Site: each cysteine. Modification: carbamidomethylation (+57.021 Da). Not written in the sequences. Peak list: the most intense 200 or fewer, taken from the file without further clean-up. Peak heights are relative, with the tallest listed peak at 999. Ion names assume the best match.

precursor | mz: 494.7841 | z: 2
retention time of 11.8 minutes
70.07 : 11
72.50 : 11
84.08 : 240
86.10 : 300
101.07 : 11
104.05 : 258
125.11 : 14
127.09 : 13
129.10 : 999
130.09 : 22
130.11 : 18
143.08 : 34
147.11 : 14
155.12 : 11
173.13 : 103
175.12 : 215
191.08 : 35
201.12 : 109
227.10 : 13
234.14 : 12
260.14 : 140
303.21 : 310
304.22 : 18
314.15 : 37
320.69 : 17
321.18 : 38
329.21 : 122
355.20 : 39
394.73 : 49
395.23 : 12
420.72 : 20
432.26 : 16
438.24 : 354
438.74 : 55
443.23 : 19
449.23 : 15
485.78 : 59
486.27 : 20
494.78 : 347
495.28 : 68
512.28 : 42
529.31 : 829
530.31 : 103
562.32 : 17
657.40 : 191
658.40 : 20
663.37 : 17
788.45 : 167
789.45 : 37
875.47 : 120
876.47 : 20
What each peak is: y1 +R (175.12); y2 +K (303.21); y3 +E (432.26); y4 +P (529.31); y5 +K (657.40); y5^2 (329.21); y6 +M (788.45); y6^2 (394.73); y7 +S (875.47); y7^2 (438.24); b2 +LS (201.12); y4-NH3 (512.28); y5-NH3^2 (320.69); b3-H2O (314.15); b4-NH3 (443.23); a2 (173.13); p-H2O^2 (485.78); p-NH3^2 (486.27); p^2 (494.78); int. PE (227.10); int. MK (260.14); int. KPE (355.20); Imm-P (70.07); Imm-K-NH3 (84.08); Imm-L/I (86.10); Imm-M (104.05); y2 M+1 (304.22); y6^2 M+1 (395.23); y7^2 M+1 (438.74); p^2 M+1 (495.28); y4 M+1 (530.31); y6 M+1 (789.45); y7 M+1 (876.47)
Best candidate: LSMKPEKR
Conf.: 0.99
PTMs: none; Molecular formula: C42H77N13O12S; Precursor error: +0.1 ppm; Intensity explained: 77%; Bond coverage: 7 of 7; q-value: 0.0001; Residues the ladder does not order: none

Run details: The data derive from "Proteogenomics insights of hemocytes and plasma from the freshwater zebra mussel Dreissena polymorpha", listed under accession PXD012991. The origin of the sample is Dreissena polymorpha. Proteogenomic study of zebra mussel hemolymph combining RNA-seq-derived protein databases with shotgun proteomics to discover immune proteins in hemocytes and plasma. Four hemolymph-derived protein samples were analysed. Proteolysis: trypsin. These spectra were measured on Q Exactive.